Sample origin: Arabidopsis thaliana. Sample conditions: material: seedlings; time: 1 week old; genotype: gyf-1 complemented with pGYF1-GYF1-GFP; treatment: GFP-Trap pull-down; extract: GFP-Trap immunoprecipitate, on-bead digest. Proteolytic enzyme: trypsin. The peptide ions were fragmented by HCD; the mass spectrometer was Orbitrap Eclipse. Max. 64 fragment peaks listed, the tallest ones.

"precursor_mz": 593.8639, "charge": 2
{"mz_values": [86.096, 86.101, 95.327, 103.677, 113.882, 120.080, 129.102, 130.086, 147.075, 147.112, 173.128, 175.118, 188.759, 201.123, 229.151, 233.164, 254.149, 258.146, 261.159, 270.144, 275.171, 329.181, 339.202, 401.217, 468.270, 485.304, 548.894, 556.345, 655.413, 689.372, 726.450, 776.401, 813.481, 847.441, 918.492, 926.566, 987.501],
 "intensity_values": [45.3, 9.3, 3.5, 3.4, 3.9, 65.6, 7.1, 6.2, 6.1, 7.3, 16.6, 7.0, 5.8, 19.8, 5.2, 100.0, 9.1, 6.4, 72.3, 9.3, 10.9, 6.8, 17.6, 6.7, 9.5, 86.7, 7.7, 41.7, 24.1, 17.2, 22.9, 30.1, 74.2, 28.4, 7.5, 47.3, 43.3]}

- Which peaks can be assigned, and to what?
  147.112 [y1+], 275.171 [y2+], 485.304 [y4+], 556.345 [y5+], 655.413 [y6+], 726.450 [y7+], 813.481 [y8+], 926.566 [y9+], 261.159 [b2+], 129.102 [y1-H2O+], 130.086 [y1-NH3+], 258.146 [y2-NH3+], 233.164 [a2+], 173.128 [internal LS-CO], 201.123 [internal LS], 329.181 [internal SAVA], 339.202 [internal PLQ], 86.096 [L/I immonium], 120.080 [F immonium]

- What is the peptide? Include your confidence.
  FLLSAVAPLQK
ID confidence: very strong